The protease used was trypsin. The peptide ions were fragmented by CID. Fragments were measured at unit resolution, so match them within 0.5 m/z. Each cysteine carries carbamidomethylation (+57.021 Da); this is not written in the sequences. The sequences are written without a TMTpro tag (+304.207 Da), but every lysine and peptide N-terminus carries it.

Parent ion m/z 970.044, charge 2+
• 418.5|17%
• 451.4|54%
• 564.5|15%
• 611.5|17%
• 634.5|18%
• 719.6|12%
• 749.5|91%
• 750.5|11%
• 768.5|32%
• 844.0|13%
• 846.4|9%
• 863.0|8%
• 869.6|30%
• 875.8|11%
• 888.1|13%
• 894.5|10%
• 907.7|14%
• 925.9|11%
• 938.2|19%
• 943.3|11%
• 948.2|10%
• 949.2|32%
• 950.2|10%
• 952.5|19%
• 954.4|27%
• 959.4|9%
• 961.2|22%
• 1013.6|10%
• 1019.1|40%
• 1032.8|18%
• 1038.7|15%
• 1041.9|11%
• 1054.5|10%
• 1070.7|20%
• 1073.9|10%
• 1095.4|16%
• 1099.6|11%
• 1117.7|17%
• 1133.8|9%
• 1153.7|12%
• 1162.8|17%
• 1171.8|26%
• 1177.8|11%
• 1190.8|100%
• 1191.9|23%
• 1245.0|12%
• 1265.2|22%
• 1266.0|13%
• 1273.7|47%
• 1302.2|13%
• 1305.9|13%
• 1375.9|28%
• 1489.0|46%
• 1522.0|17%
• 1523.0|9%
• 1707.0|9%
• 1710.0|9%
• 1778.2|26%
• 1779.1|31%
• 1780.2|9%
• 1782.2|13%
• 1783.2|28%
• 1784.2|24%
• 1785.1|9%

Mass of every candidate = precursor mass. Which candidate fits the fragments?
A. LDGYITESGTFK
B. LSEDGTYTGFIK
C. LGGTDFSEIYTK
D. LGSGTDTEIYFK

Answer: B (LSEDGTYTGFIK).

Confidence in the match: near certain, 99%
Labelled peaks:
1190.8: y8
749.5: b4
451.4: y1
1489.0: b11
768.5: y4
869.6: y5
1375.9: b10
1171.8: b8
1191.9: y8 isotope
961.2: precursor-H2O^2+
1070.7: b7
1032.8: y6
634.5: b3
418.5: b1
1522.0: y11
564.5: y2
907.7: b6
1305.9: y9
1153.7: b8-H2O
750.5: b4 isotope
1523.0: y11 isotope
1133.8: y7